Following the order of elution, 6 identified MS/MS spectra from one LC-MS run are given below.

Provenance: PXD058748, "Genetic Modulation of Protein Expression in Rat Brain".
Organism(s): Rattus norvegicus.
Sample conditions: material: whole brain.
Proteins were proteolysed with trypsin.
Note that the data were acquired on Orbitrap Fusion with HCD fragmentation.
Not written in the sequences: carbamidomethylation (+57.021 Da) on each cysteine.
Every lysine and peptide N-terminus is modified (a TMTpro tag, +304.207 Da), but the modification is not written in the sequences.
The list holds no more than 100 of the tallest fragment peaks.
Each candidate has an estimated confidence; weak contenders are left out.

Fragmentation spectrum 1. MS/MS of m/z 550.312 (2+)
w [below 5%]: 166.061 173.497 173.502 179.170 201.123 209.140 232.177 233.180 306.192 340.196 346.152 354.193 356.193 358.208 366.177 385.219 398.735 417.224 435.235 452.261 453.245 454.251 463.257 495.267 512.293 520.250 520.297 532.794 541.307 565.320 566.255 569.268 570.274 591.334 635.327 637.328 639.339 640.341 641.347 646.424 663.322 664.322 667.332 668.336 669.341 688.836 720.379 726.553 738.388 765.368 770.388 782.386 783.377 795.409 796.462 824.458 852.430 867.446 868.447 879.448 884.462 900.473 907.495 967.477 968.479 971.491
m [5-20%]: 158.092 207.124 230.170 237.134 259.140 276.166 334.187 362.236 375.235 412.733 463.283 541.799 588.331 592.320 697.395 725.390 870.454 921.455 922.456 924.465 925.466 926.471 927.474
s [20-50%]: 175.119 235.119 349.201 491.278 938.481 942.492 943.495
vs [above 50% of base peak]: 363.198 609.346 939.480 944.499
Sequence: GEPHVTR (confident, 99%)
Stretches of unproven order: none
Fragment assignments: 175.119 y1 | 276.166 y2 | 375.235 y3 | 512.293 y4 | 609.346 y5 | 738.388 y6 | 362.236 b1 | 491.278 b2 | 588.331 b3 | 725.390 b4 | 363.198 b4(2+) | 824.458 b5 | 412.733 b5(2+) | 463.257 b6(2+) | 158.092 y1-17 | 259.140 y2-17 | 358.208 y3-17 | 495.267 y4-17 | 591.334 y5-18 | 592.320 y5-17 | 720.379 y6-18 | 354.193 b4-18(2+) | 907.495 b6-18 | 454.251 b6-18(2+) | 463.283 a2 | 697.395 a4 | 796.462 a5 | 541.307 precursor-18(2+) | 541.799 precursor-17(2+) | 334.187 int PHV | 435.235 int PHVT

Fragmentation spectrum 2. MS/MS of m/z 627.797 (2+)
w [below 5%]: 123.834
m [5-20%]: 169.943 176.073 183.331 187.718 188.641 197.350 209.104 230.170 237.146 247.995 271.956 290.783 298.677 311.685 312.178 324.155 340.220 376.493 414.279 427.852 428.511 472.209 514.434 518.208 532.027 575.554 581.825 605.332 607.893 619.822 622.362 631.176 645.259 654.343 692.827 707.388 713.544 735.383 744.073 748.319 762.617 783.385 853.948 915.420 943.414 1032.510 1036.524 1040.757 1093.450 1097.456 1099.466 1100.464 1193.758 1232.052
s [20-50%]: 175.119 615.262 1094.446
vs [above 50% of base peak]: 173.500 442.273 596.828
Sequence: SDFECHR (probable, 90%)
Stretches of unproven order: S1-D2
Fragment assignments: 175.119 y1 | 312.178 y2 | 472.209 y3 | 748.319 y5 | 654.343 b3 | 783.385 b4 | 943.414 b5 | 915.420 a5

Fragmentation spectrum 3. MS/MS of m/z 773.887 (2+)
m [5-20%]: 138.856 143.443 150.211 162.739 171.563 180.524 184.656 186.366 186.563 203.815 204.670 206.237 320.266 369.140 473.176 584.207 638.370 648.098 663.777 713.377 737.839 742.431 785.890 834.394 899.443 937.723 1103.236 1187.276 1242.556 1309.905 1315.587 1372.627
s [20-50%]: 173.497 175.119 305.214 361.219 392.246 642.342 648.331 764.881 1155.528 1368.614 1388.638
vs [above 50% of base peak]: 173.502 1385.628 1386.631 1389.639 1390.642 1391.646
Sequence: SYSAGEASEVSR (confident, 99%)
Stretches of unproven order: Y2-S3, G5-E6, A7-E9, V10-S11
Fragment assignments: 175.119 y1 | 361.219 y3 | 648.331 y6 | 834.394 y8 | 1155.528 y11 | 392.246 b1 | 642.342 b3 | 713.377 b4 | 899.443 b6 | 764.881 precursor-18(2+) | 305.214 tag ion

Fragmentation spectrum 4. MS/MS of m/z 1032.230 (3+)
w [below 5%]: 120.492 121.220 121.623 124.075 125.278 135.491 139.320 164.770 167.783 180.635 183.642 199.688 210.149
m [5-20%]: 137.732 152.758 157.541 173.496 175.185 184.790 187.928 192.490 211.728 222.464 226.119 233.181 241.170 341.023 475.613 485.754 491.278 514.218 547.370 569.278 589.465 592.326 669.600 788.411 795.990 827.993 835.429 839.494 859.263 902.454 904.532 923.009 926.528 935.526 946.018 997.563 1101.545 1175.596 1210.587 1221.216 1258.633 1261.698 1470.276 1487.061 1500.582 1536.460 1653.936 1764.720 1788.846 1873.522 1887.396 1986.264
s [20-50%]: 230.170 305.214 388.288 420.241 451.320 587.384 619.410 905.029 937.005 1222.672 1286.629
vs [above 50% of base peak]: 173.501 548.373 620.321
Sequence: DAEPANAQGQPGKPQASGYAPK (confident, 99%)
Stretches of unproven order: P4-A5, A7-Q8, G9-Q10, P11-G12, P14-Q15, G18-Y19
Fragment assignments: 451.320 y1 | 548.373 y2 | 619.410 y3 | 839.494 y5 | 926.528 y6 | 997.563 y7 | 1222.672 y9 | 827.993 y10(2+) | 905.029 y12(2+) | 420.241 b1 | 491.278 b2 | 620.321 b3 | 788.411 b5 | 902.454 b6 | 1101.545 b8 | 1286.629 b10 | 937.005 b13(2+) | 592.326 a3 | 1258.633 a10 | 226.119 int QP | 587.384 int PGK | 305.214 tag ion

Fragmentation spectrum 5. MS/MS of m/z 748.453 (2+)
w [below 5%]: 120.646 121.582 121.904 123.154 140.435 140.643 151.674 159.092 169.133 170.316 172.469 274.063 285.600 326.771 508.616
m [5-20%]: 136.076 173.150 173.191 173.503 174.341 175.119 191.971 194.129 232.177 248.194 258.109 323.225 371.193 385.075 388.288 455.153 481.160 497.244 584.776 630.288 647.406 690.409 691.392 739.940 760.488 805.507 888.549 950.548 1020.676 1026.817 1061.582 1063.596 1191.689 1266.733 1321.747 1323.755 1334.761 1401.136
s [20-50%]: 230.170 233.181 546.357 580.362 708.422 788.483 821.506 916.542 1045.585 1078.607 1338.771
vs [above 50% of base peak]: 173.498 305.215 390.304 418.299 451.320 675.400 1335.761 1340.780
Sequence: IQELQEK (probable, 90%); LQELQEK (unlikely, 5%)
Mass alone cannot separate the I and L versions.
Stretches of unproven order: none
Fragment assignments under the best match: 451.320 y1 | 580.362 y2 | 708.422 y3 | 821.506 y4 | 950.548 y5 | 1078.607 y6 | 418.299 b1 | 546.357 b2 | 675.400 b3 | 788.483 b4 | 916.542 b5 | 1045.585 b6 | 690.409 y3-18 | 691.392 y3-17 | 1061.582 y6-17 | 390.304 a1 | 647.406 a3 | 760.488 a4 | 888.549 a5 | 739.940 precursor-17(2+) | 258.109 int QE | 371.193 int QEL | 305.215 tag ion

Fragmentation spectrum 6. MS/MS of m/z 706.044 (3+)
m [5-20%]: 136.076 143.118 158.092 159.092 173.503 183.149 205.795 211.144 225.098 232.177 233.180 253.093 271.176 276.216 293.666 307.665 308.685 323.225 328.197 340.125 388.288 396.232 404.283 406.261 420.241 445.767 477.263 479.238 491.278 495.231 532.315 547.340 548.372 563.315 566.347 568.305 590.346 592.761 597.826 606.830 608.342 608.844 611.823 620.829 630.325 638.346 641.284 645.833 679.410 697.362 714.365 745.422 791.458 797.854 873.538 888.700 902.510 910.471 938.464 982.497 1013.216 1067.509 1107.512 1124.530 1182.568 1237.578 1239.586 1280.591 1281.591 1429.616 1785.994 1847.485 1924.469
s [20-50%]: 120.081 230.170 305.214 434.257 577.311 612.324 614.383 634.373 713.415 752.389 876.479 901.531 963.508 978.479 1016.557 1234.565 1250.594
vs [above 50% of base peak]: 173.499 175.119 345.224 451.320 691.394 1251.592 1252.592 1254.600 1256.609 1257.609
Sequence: ELSGPIDHSYFDK (confident, 99%)
Stretches of unproven order: P5-I6
Fragment assignments: 451.320 y1 | 566.347 y2 | 713.415 y3 | 876.479 y4 | 963.508 y5 | 434.257 b1 | 547.340 b2 | 634.373 b3 | 691.394 b4 | 901.531 b6 | 1016.557 b7 | 577.311 b8(2+) | 620.829 b9(2+) | 568.305 b8-18(2+) | 611.823 b9-18(2+) | 406.261 a1 | 873.538 a6 | 340.125 int DHS | 120.081 immonium F | 136.076 immonium Y | 305.214 tag ion | 612.324 b9-18(2+)+i